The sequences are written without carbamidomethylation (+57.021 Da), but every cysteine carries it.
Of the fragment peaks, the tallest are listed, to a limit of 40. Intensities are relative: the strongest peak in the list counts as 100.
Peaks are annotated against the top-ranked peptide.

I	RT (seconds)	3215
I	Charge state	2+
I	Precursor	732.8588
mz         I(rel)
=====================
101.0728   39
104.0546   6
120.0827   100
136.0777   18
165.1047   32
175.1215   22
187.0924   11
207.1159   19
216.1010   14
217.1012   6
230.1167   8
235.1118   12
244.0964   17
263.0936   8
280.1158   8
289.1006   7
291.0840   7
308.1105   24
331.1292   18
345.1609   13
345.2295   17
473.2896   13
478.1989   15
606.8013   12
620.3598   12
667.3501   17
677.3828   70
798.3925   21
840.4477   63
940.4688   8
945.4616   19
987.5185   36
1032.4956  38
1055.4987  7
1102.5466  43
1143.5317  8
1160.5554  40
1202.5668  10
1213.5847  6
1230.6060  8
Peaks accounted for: 175.1215 y1, 345.2295 y3, 473.2896 y4, 620.3598 y5, 677.3828 y6, 840.4477 y7, 987.5185 y8, 1102.5466 y9, 1230.6060 y10, 235.1118 b2, 478.1989 b4, 1213.5847 y10-NH3, 606.8013 y10-H2O²⁺, 217.1012 b2-H2O, 345.1609 b3-H2O, 207.1159 a2, 216.1010 internal-SQ, 244.0964 internal-QD, 331.1292 internal-SQD, 101.0728 Q immonium, 120.0827 F immonium, 136.0777 Y immonium
Best candidate: FSQDFYGFQGLR
Certainty: confident
Chemical formula: C69H93N17O19 | Calculated monoisotopic mass: 1463.6834 Da | Error: +13.4 ppm | Matched intensity: 67% | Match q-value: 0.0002 | Source protein: Putative phosphatidylglycerol lysyltransferase (BTBSAS_260009, A0A1D2JS79) | Residues: 794-805 | Organism: Brochothrix thermosphacta | Precursor neutral mass: 1463.703 Da | Residues the ladder does not order: F1-S2, G10-L11

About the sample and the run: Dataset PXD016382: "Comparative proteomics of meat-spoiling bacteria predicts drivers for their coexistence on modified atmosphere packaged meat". Protease: trypsin. Peptides were fragmented with HCD and the spectra were recorded on Q Exactive HF-X.